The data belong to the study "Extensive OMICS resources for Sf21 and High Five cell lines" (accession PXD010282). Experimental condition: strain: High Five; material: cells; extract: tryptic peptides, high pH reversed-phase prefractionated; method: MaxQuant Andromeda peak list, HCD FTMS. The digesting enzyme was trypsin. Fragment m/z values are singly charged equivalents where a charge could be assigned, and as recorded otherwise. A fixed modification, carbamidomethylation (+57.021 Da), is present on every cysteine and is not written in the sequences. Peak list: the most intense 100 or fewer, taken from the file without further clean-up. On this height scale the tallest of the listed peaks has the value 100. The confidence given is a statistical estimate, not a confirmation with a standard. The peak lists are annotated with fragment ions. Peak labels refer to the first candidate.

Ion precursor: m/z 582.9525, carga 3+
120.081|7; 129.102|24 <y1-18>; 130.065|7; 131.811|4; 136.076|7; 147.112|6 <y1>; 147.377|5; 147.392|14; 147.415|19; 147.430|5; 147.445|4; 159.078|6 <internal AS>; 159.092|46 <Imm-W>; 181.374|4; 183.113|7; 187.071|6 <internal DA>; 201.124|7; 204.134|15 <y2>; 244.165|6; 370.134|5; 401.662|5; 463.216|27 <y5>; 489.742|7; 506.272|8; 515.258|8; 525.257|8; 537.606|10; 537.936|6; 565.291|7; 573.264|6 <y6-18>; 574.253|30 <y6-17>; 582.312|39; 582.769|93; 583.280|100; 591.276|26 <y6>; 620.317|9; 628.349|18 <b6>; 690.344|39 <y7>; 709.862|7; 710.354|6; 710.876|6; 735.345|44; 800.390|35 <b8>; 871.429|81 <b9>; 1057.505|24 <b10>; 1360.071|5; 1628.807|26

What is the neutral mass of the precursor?
It is 1745.836 Da, since (m/z − 1.00728) × 3 gives that value.

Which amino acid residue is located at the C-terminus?
K, that is, lysine.

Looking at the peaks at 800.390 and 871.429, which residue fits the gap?
For a gap of 71.039, the match is alanine (A), with residue mass 71.037.

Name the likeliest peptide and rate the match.
VVRASN[Deamidated]GDAWVQGSDGK
Estimated confidence: 0.95

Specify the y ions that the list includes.
y1, y2, y5, y6 and y7.

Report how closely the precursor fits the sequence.
Theoretical m/z 582.9517; mass error +1.4 ppm.

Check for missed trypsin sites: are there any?
1: after R3.